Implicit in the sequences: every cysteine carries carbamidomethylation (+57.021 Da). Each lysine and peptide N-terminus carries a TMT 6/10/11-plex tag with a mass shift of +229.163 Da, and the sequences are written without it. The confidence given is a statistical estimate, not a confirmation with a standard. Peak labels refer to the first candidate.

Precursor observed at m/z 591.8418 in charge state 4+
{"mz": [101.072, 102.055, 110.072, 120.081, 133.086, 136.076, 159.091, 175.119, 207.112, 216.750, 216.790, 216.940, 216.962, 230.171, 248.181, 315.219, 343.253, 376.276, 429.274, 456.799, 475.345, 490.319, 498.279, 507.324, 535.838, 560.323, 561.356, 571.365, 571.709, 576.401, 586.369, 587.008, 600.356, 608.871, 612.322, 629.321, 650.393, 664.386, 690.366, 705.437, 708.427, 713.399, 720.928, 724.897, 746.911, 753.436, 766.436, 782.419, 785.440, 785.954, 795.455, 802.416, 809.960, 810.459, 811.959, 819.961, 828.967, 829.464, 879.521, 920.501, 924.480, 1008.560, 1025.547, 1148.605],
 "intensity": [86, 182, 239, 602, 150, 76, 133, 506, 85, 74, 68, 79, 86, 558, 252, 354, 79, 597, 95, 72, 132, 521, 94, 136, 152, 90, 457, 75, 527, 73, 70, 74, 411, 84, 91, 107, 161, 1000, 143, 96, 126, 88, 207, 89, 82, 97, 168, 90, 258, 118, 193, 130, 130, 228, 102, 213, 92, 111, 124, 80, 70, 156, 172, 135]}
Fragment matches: 376.276 = y1; 490.319 = y2; 561.356 = y3; 708.427 = y4; 795.455 = y5; 456.799 = b4 2+; 507.324 = b5 2+; 535.838 = b6 2+; 600.356 = b7 2+; 664.386 = b8 2+; 720.928 = b9 2+; 785.440 = b10 2+; 828.967 = b11 2+; 1148.605 = y8-NH3; 819.961 = b11-H2O 2+; 101.072 = imm(Q); 102.055 = imm(E); 120.081 = imm(F); 230.171 = tag ion; 829.464 = b11 2+ isotope
ID: DKPLTGEQIESFANK
Confidence in the match: 0.99
Mods: only the fixed ones
Formula: C97[13C]12H177N22[15N]3O32
Calculated mass: 2363.3305 Da
Mass error: +3.2 ppm
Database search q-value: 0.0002
Taxon: Rattus norvegicus
Order not shown by the fragments: D1-L4

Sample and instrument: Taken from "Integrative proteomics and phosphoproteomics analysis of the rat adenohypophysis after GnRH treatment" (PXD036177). Material from Rattus norvegicus was analysed. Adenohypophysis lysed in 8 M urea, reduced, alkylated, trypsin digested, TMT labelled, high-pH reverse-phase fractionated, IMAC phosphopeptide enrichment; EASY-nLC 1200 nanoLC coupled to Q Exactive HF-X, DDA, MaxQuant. Conditions of this sample: material: adenohypophysis; multiplexed conditions: negative control and GnRH (gonadorelin) treated. Proteolytic enzyme: trypsin. Fragmentation was carried out by HCD.